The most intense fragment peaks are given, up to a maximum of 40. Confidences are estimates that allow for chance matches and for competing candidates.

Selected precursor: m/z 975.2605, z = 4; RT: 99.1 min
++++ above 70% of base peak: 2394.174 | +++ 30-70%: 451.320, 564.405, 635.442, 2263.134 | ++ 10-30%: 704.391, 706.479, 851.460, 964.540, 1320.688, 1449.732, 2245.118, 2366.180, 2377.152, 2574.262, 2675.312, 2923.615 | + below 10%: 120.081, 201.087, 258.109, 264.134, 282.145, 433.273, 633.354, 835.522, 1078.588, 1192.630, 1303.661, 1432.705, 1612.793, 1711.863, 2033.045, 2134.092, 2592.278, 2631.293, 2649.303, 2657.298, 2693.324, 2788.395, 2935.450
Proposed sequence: [+304.2071]-QAEAFLNNQEYVLAHTEMPTTLEGAEAAIK[+304.2071], almost certain
Mods: a TMTpro tag on the N-terminus and a TMTpro tag on K30
Formula: C160[13C]14H275N39[15N]4O55S
Error: +0.3 ppm
Cleavages seen: 23 of 29
Protein match: Spectrin beta chain (Sptbn1, A6JQC5)
Protein positions: 1180-1209
Organism: Rattus norvegicus
Observed mass: 3897.013 Da
Residues whose order the peaks leave open: A2-E3, L13-H15, P19-T20, L22-E23, G24-A25
Peaks accounted for: 451.320 y1, 564.405 y2, 635.442 y3, 706.479 y4, 835.522 y5, 433.273 b1, 633.354 b3, 704.391 b4, 851.460 b5, 964.540 b6, 1078.588 b7, 1192.630 b8, 1320.688 b9, 1449.732 b10, 1612.793 b11, 1711.863 b12, 2033.045 b15, 2134.092 b16, 2263.134 b17, 2394.174 b18, 2592.278 b20, 2693.324 b21, 2935.450 b23, 1303.661 b9-NH3, 1432.705 b10-NH3, 2245.118 b17-H2O, 2377.152 b18-NH3, 2574.262 b20-H2O, 2675.312 b21-H2O, 2788.395 b22-H2O, 2366.180 a18, 201.087 internal-AE, 258.109 internal-QE, 120.081 imm(F)

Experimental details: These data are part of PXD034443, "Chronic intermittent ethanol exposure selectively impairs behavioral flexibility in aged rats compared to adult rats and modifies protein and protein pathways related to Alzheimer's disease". The material is from Rattus norvegicus. Experimental condition: material: hippocampus; time: young adult (8 weeks old at start); tmt mix: ethanol gavage and water gavage rats; fraction: 2. Protease: trypsin. Instrument for these spectra: Q Exactive HF.